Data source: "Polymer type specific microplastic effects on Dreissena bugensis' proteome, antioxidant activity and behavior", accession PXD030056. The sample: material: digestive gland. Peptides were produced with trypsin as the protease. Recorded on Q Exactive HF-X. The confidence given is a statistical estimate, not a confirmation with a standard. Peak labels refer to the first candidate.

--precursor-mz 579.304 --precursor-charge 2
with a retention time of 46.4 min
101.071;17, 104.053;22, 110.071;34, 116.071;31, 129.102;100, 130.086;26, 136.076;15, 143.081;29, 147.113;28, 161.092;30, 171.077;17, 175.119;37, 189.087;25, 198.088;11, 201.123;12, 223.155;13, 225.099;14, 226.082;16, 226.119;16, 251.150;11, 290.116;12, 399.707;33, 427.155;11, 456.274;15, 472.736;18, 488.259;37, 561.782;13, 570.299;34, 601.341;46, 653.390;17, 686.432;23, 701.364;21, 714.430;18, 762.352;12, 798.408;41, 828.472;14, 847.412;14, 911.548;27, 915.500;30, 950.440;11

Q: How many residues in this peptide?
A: 10 residues long.

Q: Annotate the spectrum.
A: 601.341 (y5), 488.259 (y4), 175.119 (y1), 570.299 (prec-H2O^2), 915.500 (y8), 714.430 (y6), 101.071 (a1), 226.082 (b2-NH3), 828.472 (y7), 225.099 (b2-H2O), 427.155 (b4-NH3)

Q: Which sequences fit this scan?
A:
#1 QNSNLLNQAR (99%)

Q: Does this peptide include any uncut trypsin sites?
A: No, none.

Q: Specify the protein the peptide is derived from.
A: V-type proton ATPase subunit E (DPMN_054015, A0A9D4HSQ5, Dreissena polymorpha), residues 71 to 80.

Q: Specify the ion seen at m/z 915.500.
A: Assignment for m/z 915.500: y8, i.e. the last 8 residues (SNLLNQAR), charge 1+.

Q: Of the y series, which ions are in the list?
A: y1, y4, y5, y6, y7 and y8.